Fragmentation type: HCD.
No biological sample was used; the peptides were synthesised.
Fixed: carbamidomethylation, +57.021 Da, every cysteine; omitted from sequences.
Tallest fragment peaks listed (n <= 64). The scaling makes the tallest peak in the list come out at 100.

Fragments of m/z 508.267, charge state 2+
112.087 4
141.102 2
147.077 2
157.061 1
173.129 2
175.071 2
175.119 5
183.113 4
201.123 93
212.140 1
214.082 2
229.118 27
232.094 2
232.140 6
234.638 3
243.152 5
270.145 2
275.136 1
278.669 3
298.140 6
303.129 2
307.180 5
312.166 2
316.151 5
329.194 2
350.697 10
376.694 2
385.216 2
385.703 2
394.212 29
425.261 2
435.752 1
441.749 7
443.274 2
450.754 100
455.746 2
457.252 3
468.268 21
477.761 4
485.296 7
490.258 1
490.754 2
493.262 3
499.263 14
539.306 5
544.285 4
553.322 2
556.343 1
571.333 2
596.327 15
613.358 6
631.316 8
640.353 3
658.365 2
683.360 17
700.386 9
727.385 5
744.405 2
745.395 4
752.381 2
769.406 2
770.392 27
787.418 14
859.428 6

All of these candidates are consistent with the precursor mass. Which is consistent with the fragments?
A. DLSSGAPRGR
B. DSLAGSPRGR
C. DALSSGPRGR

A fits best.

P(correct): 0.99
Annotated peaks:
- 112.087: Imm-R-NH3
- 147.077: int(SS-CO)
- 157.061: int(SS-H2O)
- 175.071: int(SS)
- 175.119: y1
- 201.123: a2
- 214.082: int(SSG-H2O)
- 229.118: b2
- 232.094: int(SSG)
- 232.140: y2
- 278.669: y5 2+
- 298.140: b3-H2O
- 303.129: int(SSGA)
- 307.180: y6 2+
- 316.151: b3
- 350.697: y7 2+
- 385.703: y8-NH3 2+
- 394.212: y8 2+
- 441.749: y9-H2O 2+
- 450.754: y9 2+
- 468.268: y4-NH3
- 485.296: y4
- 499.263: parent-H2O 2+
- 539.306: y5-NH3
- 596.327: y6-NH3
- 613.358: y6
- 683.360: y7-NH3
- 700.386: y7
- 769.406: y8-H2O
- 770.392: y8-NH3
- 787.418: y8